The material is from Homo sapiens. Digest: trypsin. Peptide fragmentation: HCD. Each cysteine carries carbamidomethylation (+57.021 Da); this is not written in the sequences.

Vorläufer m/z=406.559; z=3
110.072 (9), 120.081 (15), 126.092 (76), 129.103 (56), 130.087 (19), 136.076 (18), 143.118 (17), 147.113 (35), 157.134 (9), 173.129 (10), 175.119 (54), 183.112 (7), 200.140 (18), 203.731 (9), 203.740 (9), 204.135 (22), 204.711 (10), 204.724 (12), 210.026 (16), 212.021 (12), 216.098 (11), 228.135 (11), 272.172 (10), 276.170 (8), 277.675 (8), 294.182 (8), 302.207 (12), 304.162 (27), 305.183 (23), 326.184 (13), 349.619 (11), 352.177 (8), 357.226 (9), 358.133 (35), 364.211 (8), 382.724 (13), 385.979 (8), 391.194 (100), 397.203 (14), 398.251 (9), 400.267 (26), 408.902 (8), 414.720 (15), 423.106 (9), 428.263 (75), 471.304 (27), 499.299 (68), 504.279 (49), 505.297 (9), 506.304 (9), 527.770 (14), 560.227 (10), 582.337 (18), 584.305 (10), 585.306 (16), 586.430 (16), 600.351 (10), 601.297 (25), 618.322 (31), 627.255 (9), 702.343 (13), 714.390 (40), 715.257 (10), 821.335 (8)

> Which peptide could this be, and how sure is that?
{"RISAATNLSER": "secure, 99%"}

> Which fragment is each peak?
y3 at 391.194, b4 at 428.263, b5 at 499.299, y1 at 175.119, y4 at 504.279, b7 at 714.390, y5 at 618.322, a5 at 471.304, y2 at 304.162, a4 at 400.267, y5-NH3 at 601.297, b6-H2O at 582.337, y6-NH3 at 702.343, b6 at 600.351, b3 at 357.226

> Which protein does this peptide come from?
Homeobox protein Hox-D13 (HOXD13, P35453), residues 308 to 318.

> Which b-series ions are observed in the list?
b3, b4, b5, b6 and b7.